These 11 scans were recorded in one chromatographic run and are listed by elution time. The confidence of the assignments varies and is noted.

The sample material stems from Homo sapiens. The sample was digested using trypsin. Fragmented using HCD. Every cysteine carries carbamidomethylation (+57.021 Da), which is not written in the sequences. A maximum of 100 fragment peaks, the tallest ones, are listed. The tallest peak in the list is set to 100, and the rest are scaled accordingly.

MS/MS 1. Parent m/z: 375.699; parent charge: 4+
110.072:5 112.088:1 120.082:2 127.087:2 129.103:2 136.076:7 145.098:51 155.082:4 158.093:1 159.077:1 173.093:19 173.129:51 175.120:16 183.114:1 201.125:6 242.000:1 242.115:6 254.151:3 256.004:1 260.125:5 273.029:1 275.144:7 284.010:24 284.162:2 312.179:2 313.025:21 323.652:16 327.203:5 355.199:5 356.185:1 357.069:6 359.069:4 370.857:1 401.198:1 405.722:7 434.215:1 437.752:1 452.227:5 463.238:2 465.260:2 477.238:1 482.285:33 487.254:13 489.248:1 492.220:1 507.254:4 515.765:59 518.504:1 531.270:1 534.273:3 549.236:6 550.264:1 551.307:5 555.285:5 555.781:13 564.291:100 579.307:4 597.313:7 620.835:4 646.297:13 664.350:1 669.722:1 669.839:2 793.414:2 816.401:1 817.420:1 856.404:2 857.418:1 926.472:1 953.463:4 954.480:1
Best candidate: TASLPGYGRN[+0.9840]GLHR
Assignment confidence: 99%
Other possibilities: n/a
Mods: deamidation on N10; Order not fixed by the main ion series: T1-A2, G8-R9, G11-L12
Annotated peaks:
imm. H: 110.072
imm. R-NH3: 112.088
imm. Y: 136.076
a2+: 145.098
b2-H2O+: 155.082
y1-NH3+: 158.093
AS internal: 159.077
b2+: 173.093
SL-CO internal: 173.129
y1+: 175.120
SL-H2O internal: 183.114
SL internal: 201.125
b3-H2O+: 242.115
b3+: 260.125
y2+: 312.179
b4-H2O+: 355.199
y7++: 405.722
GYGR internal: 434.215
y4-NH3+: 465.260
y4+: 482.285
y8++: 487.254
YGRN[+0.9840] internal: 492.220
y9-NH3++: 507.254
y9++: 515.765
PGYGR internal: 531.270
y10-NH3++: 555.781
y10++: 564.291
y5+: 597.313
y11++: 620.835
PGYGRN[+0.9840] internal: 646.297
y12++: 664.350
y7-NH3+: 793.414

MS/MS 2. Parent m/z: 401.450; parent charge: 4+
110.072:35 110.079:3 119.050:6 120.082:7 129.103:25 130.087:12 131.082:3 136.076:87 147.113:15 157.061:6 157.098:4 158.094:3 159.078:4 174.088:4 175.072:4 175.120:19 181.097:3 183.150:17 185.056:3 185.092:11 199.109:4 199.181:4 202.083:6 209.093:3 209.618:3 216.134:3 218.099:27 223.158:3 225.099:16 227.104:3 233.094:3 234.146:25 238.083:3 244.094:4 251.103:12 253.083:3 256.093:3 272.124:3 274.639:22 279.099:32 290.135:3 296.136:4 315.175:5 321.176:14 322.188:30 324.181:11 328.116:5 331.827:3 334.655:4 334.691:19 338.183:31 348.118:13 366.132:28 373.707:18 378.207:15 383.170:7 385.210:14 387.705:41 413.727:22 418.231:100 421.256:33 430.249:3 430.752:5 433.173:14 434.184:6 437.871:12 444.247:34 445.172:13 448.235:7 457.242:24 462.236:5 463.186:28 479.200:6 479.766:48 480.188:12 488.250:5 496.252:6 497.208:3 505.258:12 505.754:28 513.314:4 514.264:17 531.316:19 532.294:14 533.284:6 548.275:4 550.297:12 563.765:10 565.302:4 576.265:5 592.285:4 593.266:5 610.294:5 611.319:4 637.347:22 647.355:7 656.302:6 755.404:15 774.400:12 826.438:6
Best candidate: YDSPINSASHIPSSK
Assignment confidence: 99%
Other possibilities: n/a
Mods: none; Order not fixed by the main ion series: Y1-D2
Annotated peaks:
imm. H: 110.072
y1-H2O+: 129.103
y1-NH3+: 130.087
SA-CO internal: 131.082
imm. Y: 136.076
y1+: 147.113
SS-H2O internal: 157.061
SP-CO internal: 157.098
SA internal: 159.078
NS-CO internal: 174.088
SS internal: 175.072
SP internal: 185.092
NS internal: 202.083
y4++: 209.618
y2-H2O+: 216.134
SH internal: 225.099
y2+: 234.146
a2+: 251.103
PSS internal: 272.124
b2+: 279.099
ASH internal: 296.136
y3+: 321.176
y6++: 334.691
SHI internal: 338.183
b3-H2O+: 348.118
b3+: 366.132
y7++: 378.207
SASH internal: 383.170
IPSS internal: 385.210
y8++: 413.727
y4+: 418.231
b4-H2O+: 445.172
y9-H2O++: 448.235
y9++: 457.242
b4+: 463.186
y10-H2O++: 505.258
y10-NH3++: 505.754
y10++: 514.264
y5+: 531.316
a5+: 548.275
b5+: 576.265
y7+: 755.404
y8+: 826.438

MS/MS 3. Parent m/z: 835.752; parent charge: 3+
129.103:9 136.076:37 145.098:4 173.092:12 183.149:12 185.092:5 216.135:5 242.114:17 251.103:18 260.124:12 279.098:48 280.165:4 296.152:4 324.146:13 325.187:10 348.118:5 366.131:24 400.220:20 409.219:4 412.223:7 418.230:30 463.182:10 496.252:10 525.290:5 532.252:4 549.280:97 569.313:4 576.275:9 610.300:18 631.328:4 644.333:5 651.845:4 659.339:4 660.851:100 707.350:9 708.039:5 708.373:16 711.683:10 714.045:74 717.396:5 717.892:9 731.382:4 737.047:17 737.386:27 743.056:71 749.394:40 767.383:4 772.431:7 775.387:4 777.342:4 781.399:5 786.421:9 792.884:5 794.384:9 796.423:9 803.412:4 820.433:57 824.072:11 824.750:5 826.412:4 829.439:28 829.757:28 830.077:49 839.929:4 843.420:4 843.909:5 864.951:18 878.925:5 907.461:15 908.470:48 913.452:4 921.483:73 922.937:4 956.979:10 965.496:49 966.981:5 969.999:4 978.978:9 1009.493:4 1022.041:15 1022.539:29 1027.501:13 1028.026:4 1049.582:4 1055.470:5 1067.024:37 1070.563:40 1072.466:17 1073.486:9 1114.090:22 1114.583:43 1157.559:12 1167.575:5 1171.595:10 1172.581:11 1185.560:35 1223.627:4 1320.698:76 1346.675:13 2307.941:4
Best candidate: YDSPINSASHIPSSKTASLPGYGR
Assignment confidence: 99%
Other possibilities: n/a
Mods: none; Order not fixed by the main ion series: S9-H10, S18-L19, G21-R24
Annotated peaks:
imm. Y: 136.076
TA-CO internal: 145.098
TA internal: 173.092
SP internal: 185.092
SK internal: 216.135
TAS-H2O internal: 242.114
a2+: 251.103
TAS internal: 260.124
b2+: 279.098
PIN internal: 325.187
b3-H2O+: 348.118
b3+: 366.131
PSSK internal: 400.220
ASHI internal: 409.219
SPIN internal: 412.223
b4+: 463.182
y10++: 525.290
y5-NH3+: 532.252
y5+: 549.280
b5+: 576.275
y13-H2O++: 651.845
y13++: 660.851
y14-H2O++: 708.373
y21+++: 714.045
y14++: 717.396
y14++ M+1: 717.892
y7-H2O+: 731.382
y22+++: 743.056
y7+: 749.394
b7+: 777.342
y23+++: 781.399
b15++: 792.884
y8-NH3+: 803.412
y8+: 820.433
y16++: 829.439
p-H2O+++: 829.757
p-NH3+++: 830.077
b16++: 843.420
y17++: 864.951
b17++: 878.925
y18++: 908.470
b18-H2O++: 913.452
y9+: 921.483
y19-NH3++: 956.979
y19++: 965.496
b19-H2O++: 969.999
b19++: 978.978
y20++: 1022.041
y20++ M+1: 1022.539
b20++: 1027.501
y10+: 1049.582
y21++: 1070.563
b10+: 1072.466
y22++: 1114.090
y22++ M+1: 1114.583
b23-NH3++: 1157.559
y23++: 1171.595
b11+: 1185.560
y12+: 1223.627
y13+: 1320.698

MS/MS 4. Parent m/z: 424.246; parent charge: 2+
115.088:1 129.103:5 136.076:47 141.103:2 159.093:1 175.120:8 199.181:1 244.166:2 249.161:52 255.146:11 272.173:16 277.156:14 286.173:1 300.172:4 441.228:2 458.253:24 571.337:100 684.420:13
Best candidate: YIIWPR
Assignment confidence: 99%
Other possibilities: n/a
Mods: none; Order not fixed by the main ion series: none
Annotated peaks:
imm. Y: 136.076
imm. W: 159.093
y1+: 175.120
a2+: 249.161
y2-NH3+: 255.146
y2+: 272.173
b2+: 277.156
y4++: 286.173
IW internal: 300.172
y3-NH3+: 441.228
y3+: 458.253
y4+: 571.337
y5+: 684.420

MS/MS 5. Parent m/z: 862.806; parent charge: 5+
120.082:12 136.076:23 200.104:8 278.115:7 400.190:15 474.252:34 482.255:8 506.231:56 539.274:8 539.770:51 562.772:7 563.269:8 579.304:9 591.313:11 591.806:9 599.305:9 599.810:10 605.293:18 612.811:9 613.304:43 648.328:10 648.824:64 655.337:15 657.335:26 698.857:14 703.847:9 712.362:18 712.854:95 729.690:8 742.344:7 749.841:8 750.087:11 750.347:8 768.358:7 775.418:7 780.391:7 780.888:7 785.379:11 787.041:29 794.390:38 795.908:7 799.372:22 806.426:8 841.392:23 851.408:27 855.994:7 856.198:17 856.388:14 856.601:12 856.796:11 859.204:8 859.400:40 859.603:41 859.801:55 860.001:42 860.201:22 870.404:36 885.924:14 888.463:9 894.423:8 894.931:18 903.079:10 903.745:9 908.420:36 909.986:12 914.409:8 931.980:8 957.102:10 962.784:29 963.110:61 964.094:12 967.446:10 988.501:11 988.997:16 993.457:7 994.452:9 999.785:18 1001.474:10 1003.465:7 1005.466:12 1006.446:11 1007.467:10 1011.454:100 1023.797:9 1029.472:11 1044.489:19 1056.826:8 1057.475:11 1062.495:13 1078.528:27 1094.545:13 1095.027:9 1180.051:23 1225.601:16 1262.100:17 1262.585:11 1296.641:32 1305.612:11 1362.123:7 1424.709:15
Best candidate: N[+0.9840]GLHRPVSTDFAQYNSYGDVSGGVRDYQTLPDGHMPAMR
Assignment confidence: 99%
Other possibilities: n/a
Mods: deamidation on N1; Order not fixed by the main ion series: N1-R5, P6-V7, S8-T9, G18-D19, S21-V24, R25-T29, P36-R39
Annotated peaks:
imm. F: 120.082
imm. Y: 136.076
AQ internal: 200.104
YN internal: 278.115
y7++: 400.190
y4+: 474.252
b9++: 482.255
y9++: 506.231
b10++: 539.770
y10++: 562.772
y10++ M+1: 563.269
b5+: 579.304
y5+: 605.293
b11++: 613.304
b12++: 648.824
b13-H2O++: 703.847
b13++: 712.854
y20+++: 729.690
y6+: 742.344
y13-NH3++: 750.347
b7+: 775.418
b14-H2O++: 785.379
y22+++: 787.041
b14++: 794.390
y7+: 799.372
y23+++: 841.392
b15++: 851.408
p-H2O^5: 859.204
p-NH3^5: 859.400
p-NH3^5 M+1: 859.603
p-NH3^5 M+2: 859.801
p-NH3^5 M+3: 860.001
y24+++: 870.404
b16-H2O++: 885.924
y15++: 894.423
b16++: 894.931
y25+++: 908.420
y8+: 914.409
y26+++: 962.784
b17-H2O++: 967.446
y27+++: 1005.466
y9+: 1011.454
y19++: 1044.489
b10+: 1078.528
y22++: 1180.051
b11+: 1225.601
b24++: 1262.100
b12+: 1296.641
y25++: 1362.123
b13+: 1424.709

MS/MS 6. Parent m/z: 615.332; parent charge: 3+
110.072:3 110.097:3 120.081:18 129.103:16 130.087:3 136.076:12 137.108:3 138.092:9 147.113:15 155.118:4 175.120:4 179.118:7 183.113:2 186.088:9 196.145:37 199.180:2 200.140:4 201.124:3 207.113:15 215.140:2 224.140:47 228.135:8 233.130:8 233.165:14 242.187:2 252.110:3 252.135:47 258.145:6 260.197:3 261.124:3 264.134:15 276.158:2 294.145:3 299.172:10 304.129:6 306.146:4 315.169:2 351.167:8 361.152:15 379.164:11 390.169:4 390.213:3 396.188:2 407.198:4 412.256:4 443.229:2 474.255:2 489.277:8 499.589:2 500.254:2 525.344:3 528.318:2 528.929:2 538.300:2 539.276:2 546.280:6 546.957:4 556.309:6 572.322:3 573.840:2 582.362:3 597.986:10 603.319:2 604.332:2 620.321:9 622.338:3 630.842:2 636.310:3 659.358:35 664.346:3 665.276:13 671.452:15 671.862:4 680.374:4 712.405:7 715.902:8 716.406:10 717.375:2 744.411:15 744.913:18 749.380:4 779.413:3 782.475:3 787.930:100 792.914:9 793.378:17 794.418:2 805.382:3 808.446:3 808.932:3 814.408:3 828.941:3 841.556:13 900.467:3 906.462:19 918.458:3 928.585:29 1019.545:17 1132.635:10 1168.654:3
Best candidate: [+42.0106]-LNSGLGQLILKEEMEK
Assignment confidence: 99%
Other possibilities: n/a
Mods: acetylation on the N-terminus; Order not fixed by the main ion series: L1-N2
Annotated peaks:
y1-H2O+: 129.103
y1-NH3+: 130.087
y1+: 147.113
GLG internal: 228.135
b2-H2O+: 252.135
y2-H2O+: 258.145
y2+: 276.158
LGQ internal: 299.172
SGLG internal: 315.169
y3-NH3+: 390.169
b4-H2O+: 396.188
y3+: 407.198
LGQL internal: 412.256
y10-NH3++: 622.338
y10++: 630.842
y11++: 659.358
y5+: 665.276
y12++: 715.902
y12++ M+1: 716.406
y13++: 744.411
y13++ M+1: 744.913
y14-NH3++: 779.413
y14++: 787.930
y6+: 793.378
y7+: 906.462
y8+: 1019.545
y9+: 1132.635

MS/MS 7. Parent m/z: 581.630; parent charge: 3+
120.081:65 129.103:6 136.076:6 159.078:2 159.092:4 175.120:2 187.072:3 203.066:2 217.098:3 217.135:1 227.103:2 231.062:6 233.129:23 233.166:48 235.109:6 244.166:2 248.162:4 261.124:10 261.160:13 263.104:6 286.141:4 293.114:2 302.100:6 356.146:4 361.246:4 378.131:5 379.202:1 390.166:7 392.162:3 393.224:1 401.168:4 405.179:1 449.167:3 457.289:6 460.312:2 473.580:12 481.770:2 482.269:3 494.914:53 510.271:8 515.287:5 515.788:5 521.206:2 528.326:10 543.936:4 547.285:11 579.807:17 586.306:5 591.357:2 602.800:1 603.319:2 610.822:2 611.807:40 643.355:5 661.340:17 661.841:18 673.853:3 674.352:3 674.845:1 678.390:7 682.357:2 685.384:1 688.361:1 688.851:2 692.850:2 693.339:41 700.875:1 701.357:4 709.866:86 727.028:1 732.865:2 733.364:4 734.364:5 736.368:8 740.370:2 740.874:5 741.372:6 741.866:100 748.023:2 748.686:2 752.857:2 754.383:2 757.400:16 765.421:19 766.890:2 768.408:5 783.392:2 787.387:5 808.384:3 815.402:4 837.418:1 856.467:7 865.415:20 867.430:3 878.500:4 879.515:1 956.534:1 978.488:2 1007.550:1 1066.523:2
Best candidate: IFPYEMLM[+15.9949]VTNRGR
Assignment confidence: 75%
Other possibilities: IFPYEM[+15.9949]LMVTNRGR - 25%
The peaks do not settle the modification site.
Annotated peaks, assuming the first:
imm. F: 120.081
imm. Y: 136.076
y1+: 175.120
a2+: 233.166
b2+: 261.160
PYE internal: 390.166
y8++: 481.770
y12+++: 494.914
y9-CH4SO++: 515.287
y9-CH4SO++ M+1: 515.788
PYEM internal: 521.206
y13+++: 543.936
y9++: 547.285
y10-CH4SO++: 579.807
y5-NH3+: 586.306
y10-H2O++: 602.800
y10++: 611.807
y11-CH4SO++: 661.340
y11-CH4SO++ M+1: 661.841
y11++: 693.339
y12-CH4SO++: 709.866
y12-H2O++: 732.865
y12++: 741.866
y13++: 815.402

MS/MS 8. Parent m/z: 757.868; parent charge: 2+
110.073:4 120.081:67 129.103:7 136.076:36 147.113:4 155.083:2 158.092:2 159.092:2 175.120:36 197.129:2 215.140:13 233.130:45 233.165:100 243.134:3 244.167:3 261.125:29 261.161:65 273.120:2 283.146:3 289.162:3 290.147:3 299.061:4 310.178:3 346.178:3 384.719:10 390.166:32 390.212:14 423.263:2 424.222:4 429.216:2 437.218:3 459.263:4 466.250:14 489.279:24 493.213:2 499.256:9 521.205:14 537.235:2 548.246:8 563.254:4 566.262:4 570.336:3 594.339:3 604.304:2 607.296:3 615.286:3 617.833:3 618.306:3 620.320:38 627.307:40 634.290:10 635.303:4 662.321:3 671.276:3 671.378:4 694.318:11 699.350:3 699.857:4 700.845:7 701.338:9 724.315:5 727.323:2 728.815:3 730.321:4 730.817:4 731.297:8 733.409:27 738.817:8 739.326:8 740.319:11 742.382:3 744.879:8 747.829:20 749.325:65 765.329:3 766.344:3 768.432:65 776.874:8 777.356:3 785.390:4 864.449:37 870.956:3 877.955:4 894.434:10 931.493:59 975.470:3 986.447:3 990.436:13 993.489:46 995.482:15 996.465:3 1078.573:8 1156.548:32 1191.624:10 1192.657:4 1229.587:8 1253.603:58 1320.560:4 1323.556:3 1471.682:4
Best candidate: IFPYEMLMVTNR picked at isotope +1
Assignment confidence: 90%
Other possibilities: n/a
Mods: none; Order not fixed by the main ion series: none
Annotated peaks:
imm. F: 120.081
imm. Y: 136.076
y1-NH3+: 158.092
y1+: 175.120
PY-CO internal: 233.130
a2+: 233.165
PY internal: 261.125
b2+: 261.161
y2+: 289.162
PYE internal: 390.166
y3+: 390.212
y4+: 489.279
PYEM internal: 521.205
FPYE internal: 537.235
y10-H2O++: 618.306
y5+: 620.320
y10++: 627.307
PYEML internal: 634.290
y11++: 700.845
y6+: 733.409
PYEMLM internal: 765.329
y7+: 864.449
y8-H2O+: 975.470
y8+: 993.489
y9+: 1156.548
y10+: 1253.603

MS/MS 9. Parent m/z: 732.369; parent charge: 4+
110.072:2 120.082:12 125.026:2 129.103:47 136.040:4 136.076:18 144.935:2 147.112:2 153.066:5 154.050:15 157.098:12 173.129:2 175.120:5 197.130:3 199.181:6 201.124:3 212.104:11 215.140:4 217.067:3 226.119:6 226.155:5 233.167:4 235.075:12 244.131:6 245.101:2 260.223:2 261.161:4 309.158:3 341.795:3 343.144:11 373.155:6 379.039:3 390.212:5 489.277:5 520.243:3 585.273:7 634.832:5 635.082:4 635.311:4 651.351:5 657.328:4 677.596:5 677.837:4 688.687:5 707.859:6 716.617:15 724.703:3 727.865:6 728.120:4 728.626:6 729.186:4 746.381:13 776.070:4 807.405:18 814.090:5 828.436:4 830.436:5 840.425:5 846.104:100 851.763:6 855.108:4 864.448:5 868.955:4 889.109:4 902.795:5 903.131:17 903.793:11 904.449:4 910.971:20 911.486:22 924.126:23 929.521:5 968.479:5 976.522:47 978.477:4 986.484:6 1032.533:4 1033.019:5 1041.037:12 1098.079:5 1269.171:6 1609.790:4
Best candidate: GVSM[+15.9949]PNMLEPKIFPYEMLMVTNRGR
Assignment confidence: 80%
Other possibilities: GVSMPNM[+15.9949]LEPKIFPYEMLMVTNRGR - 10%
The peaks do not settle the modification site.
Annotated peaks, assuming the first:
imm. F: 120.082
a2+: 129.103
imm. Y: 136.076
b2+: 157.098
VT-CO internal: 173.129
y1+: 175.120
VT internal: 201.124
PN internal: 212.104
SM[+15.9949]-H2O internal: 217.067
b3-H2O+: 226.119
PK internal: 226.155
IF-CO internal: 233.167
SM[+15.9949] internal: 235.075
b3+: 244.131
IF internal: 261.161
PNM internal: 343.144
b4-H2O+: 373.155
PNMLE internal: 585.273
y16+++: 651.351
p-H2O++++: 727.865
p-NH3++++: 728.120
y13++: 807.405
y21+++: 846.104
y23+++: 924.126
y16++: 976.522
y17-NH3++: 1032.533
y17++: 1041.037

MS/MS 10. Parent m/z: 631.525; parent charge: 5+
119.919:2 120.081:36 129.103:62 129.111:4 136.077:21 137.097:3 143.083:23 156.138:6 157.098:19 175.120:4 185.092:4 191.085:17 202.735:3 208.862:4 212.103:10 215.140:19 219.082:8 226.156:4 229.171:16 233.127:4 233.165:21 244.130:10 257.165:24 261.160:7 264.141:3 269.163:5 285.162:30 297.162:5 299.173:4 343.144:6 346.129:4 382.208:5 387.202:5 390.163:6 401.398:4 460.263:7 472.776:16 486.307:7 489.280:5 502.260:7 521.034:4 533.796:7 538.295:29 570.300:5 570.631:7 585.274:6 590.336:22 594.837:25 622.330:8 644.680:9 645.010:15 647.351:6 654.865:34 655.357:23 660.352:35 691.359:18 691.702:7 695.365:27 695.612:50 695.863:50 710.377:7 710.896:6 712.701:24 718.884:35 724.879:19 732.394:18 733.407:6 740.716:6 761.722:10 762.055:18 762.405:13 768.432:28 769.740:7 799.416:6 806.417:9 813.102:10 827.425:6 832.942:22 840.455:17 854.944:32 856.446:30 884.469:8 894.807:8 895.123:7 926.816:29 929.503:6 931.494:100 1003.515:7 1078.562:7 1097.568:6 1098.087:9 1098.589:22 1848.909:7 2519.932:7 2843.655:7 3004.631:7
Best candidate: GVSMPNMLEPKIFPYEMLMVTNRGRNK picked at isotope +1
Assignment confidence: 90%
Other possibilities: n/a
Mods: none; Order not fixed by the main ion series: G1-V2, P5-N6, M7-E9, P10-F13, V20-R25, N26-K27
Annotated peaks:
imm. F: 120.081
a2+: 129.103
imm. Y: 136.077
b2+: 157.098
b3+: 244.130
y2+: 261.160
MPN internal: 343.144
y8++: 472.776
PKIF internal: 486.307
y9++: 538.295
y14+++: 570.300
y14+++ M+1: 570.631
PNMLE internal: 585.274
y10++: 594.837
y11++: 660.352
y12++: 724.879
b14-H2O++: 762.405
y13++: 806.417
y14++: 854.944
y21+++: 856.446
y23+++: 926.816
y18++: 1097.568

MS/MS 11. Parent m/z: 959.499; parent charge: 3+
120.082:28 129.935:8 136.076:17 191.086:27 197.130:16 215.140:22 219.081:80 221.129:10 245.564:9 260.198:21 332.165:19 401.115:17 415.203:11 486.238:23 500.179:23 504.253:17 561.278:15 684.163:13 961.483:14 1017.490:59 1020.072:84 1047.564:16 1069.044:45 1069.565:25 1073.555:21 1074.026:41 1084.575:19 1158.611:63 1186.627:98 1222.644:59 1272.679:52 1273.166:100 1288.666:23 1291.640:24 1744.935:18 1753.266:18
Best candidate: SMITAGFEPVVIENVLEGDELRTDLK picked at isotope +1
Assignment confidence: 90%
Other possibilities: n/a
Mods: none; Order not fixed by the main ion series: S1-M2, T4-A5, P9-V15, L16-D24, L25-K26
Annotated peaks:
imm. F: 120.082
a2+: 191.086
PV internal: 197.130
IT internal: 215.140
b2+: 219.081
y2+: 260.198
b3+: 332.165
b4-H2O+: 415.203
b5-H2O+: 486.238
b5+: 504.253
b6+: 561.278
y18++: 1020.072
y19++: 1084.575
y21++: 1186.627
y23++: 1272.679
y11+: 1288.666